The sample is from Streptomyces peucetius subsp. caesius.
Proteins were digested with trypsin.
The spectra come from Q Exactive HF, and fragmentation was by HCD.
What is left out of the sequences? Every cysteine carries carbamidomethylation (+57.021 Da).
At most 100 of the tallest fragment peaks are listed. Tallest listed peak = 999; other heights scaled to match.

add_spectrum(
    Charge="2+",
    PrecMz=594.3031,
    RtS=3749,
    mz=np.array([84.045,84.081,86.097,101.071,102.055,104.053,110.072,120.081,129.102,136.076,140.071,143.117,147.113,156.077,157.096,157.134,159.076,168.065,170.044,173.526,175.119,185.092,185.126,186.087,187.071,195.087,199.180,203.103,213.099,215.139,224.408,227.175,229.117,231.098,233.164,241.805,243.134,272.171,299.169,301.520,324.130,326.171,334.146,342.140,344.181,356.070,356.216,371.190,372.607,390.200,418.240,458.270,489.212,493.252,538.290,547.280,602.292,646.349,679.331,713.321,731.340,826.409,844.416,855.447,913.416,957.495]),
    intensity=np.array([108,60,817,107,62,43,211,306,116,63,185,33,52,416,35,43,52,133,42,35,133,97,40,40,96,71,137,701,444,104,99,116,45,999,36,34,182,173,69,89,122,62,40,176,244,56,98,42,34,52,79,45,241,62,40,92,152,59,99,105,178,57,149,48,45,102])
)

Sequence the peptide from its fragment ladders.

The uncharged mass of the precursor at m/z 594.3031 (2+) is 1186.592 Da.

y series, read from the C-terminus, beginning at water plus a proton (19.018):
y1 156.077: +137.059 = H
y2 213.099: +57.022 = G
y3 342.140: +129.041 = E
y4 489.212: +147.072 = F
y5 602.292: +113.080 = L/I
y6 731.340: +129.048 = E
y7 844.416: +113.076 = L/I
y8 957.495: +113.079 = L/I
Step from the final y ion to the whole peptide (MH+): 230.10 = a gap consistent with E + T, or M + V

b ladder as read from the N-terminus, with a proton (1.007) as the base:
b2 231.098: +230.091 = a gap consistent with E + T, or M + V
b3 344.181: +113.083 = L/I

The steps fix {230.091}LLELFEGH, where a mass stands for residues that they leave open. Mass does not tell L from I, so L stands for either.

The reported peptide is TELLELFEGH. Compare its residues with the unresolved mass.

TE weighs 230.090, for the gap of 230.091.
The peptide's calculated mass is 1186.587 Da.

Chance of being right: 99%
Identified fragments: 84.045 immonium E-H2O | 86.097 immonium L/I | 102.055 immonium E | 110.072 immonium H | 120.081 immonium F | 156.077 y1 | 159.076 internal EG-CO | 187.071 internal EG | 195.087 y2-H2O | 199.180 internal LL-CO | 203.103 a2 | 213.099 y2 | 215.139 internal EL-CO | 227.175 internal LL | 231.098 b2 | 243.134 internal EL | 324.130 y3-H2O | 326.171 b3-H2O | 342.140 y3 | 344.181 b3 | 356.216 internal ELL | 390.200 internal ELF | 489.212 y4 | 602.292 y5 | 713.321 y6-H2O | 731.340 y6 | 826.409 y7-H2O | 844.416 y7 | 957.495 y8